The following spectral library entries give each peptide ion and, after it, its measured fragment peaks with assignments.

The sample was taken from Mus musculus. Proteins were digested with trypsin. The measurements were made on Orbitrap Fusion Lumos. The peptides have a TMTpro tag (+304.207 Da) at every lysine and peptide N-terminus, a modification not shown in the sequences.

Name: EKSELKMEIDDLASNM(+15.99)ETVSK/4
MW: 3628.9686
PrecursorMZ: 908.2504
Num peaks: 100
173.128 3 int(TV-CO)
173.149 3
181.061 2
201.123 2 int(TV)
202.082 2 int(SN)
213.087 2
230.170 25
259.074 2 int(M(+15.99)E-H2O)
262.085 4 int(NM(+15.99))
276.216 2
277.085 5 int(M(+15.99)E)
305.214 13 whole tag
348.256 2
349.117 2 int(SNM(+15.99))
362.235 2
388.288 7
406.261 2 a1
417.296 2
434.257 5 b1
446.240 2
450.316 2
451.319 36 y1
461.305 7
474.164 2
520.341 2 y2-H2O
537.348 4
538.352 100 y2
587.026 2 b7³⁺
636.417 2
637.420 39 y3
646.410 2
650.417 2
720.457 2 y4-H2O
738.467 30 y4
744.085 3
782.113 9 b12³⁺
791.130 2
800.121 3
825.472 2
849.497 5 y5-H2O
866.996 2
877.026 2
881.491 2
916.157 2
950.545 5 y6-CH4SO
980.547 2
1014.543 2 y6
1064.589 2 y7-CH4SO
1082.632 7 b4
1115.625 2
1124.622 2
1128.600 2
1151.626 4 y8-CH4SO
1194.687 2
1195.717 5 b5
1215.627 2 y8
1222.657 3 y9-CH4SO
1230.644 2
1300.725 2
1370.705 2
1379.711 2
1400.735 4
1472.904 3
1628.018 7 b6
1659.923 2
1660.891 3
1661.922 2
1733.997 19
1759.059 5 b7
1816.016 18
1846.064 2
1888.101 13 b8
1922.005 2
1961.092 5
2001.187 4 b9
2058.103 2
2076.123 9
2116.212 13 b10
2161.209 2
2188.206 3
2214.215 2 b11-NH3
2231.238 53 b11
2260.223 3
2316.321 4 a12
2344.320 7 b12
2345.326 19 b12 M+1
2387.363 2 a13
2415.356 21 b13
2461.338 2
2484.381 9 b14-H2O
2502.370 3
2502.392 5 b14
2616.432 11 b15
2656.480 3
2764.478 4
2875.500 2 b17-NH3
2893.521 3
2912.551 3
3412.842 2
3463.199 3
Chance of being right: 99%